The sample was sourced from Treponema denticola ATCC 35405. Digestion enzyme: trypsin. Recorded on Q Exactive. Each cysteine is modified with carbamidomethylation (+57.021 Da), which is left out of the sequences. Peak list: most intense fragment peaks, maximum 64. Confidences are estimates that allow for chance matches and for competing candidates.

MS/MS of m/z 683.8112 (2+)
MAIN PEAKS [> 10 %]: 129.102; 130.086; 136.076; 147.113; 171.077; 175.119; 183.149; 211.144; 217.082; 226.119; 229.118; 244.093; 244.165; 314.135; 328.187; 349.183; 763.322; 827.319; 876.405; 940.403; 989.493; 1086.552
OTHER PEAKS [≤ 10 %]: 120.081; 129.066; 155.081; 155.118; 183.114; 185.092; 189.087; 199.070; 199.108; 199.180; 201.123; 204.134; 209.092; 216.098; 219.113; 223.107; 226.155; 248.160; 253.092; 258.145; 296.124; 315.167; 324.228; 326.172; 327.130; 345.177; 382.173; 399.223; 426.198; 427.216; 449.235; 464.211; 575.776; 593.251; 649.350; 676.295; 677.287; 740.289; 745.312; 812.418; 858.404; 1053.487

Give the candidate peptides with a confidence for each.
TDPIISM[Oxidation]EDSSR
Estimated probability: 99%
Runners-up: none

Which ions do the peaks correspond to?
ion	m/z
y1	175.119
y3	349.183
y4	464.211
y5	593.251
y6	740.289
y7	827.319
y8	940.403
y9	1053.487
y10 2+	575.776
b2	217.082
b3	314.135
b4	427.216
y7-CH4SO	763.322
y8-CH4SO	876.405
y9-CH4SO	989.493
b2-H2O	199.070
b3-H2O	296.124
a2	189.087
a4	399.223
internal-PII	324.228
internal-DPI	326.172

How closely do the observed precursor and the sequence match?
The error is -0.3 ppm, given a calculated m/z of 683.8114.